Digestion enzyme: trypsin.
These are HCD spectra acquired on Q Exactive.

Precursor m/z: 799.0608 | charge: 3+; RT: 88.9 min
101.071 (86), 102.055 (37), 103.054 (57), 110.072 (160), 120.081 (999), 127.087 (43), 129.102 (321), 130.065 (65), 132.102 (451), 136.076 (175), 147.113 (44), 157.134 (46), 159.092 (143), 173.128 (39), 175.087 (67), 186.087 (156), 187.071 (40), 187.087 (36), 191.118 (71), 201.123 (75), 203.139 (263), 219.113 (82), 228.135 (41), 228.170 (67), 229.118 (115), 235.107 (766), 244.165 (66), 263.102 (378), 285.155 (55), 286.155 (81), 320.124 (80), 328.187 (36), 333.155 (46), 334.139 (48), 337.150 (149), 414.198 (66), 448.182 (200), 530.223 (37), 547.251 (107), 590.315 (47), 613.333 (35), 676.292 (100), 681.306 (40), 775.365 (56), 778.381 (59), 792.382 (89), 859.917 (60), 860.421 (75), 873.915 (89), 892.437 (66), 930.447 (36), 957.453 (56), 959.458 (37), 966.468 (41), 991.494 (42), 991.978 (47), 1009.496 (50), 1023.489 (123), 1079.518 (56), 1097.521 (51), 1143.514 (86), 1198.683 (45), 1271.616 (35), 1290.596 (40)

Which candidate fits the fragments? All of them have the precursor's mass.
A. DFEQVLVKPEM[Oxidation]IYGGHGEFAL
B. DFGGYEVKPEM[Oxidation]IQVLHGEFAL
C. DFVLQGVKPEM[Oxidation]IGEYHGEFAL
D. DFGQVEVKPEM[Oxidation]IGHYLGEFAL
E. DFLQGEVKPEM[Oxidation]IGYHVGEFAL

D, i.e. DFGQVEVKPEM[Oxidation]IGHYLGEFAL. Match counts for b and y ions: 5 for A, 6 for B, 5 for C, 12 for D and 6 for E.

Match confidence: high, 90%
Peaks accounted for:
  120.081 F immonium
  235.107 a(2)
  132.102 y(1)
  263.102 b(2)
  203.139 y(2)
  448.182 b(4)
  136.076 Y immonium
  110.072 H immonium
  186.087 internal-GQ
  1023.489 b(18)^2
  229.118 internal-VE
  547.251 b(5)
  676.292 b(6)
  792.382 b(14)^2
  873.915 b(15)^2
  101.071 Q immonium
  219.113 internal-FA
  320.124 b(3)
  201.123 internal-VE-28
  191.118 internal-FA-28
  228.170 internal-VK
  414.198 internal-GQVE
  775.365 b(7)
  285.155 internal-GQV
  334.139 internal-GEF
  333.155 internal-FGQ
  228.135 internal-QV
  681.306 internal-PEM[Oxidation]IGH
  187.071 internal-GE
  102.055 E immonium
  530.223 b(5)-17
  930.447 b(16)^2
  328.187 internal-VEV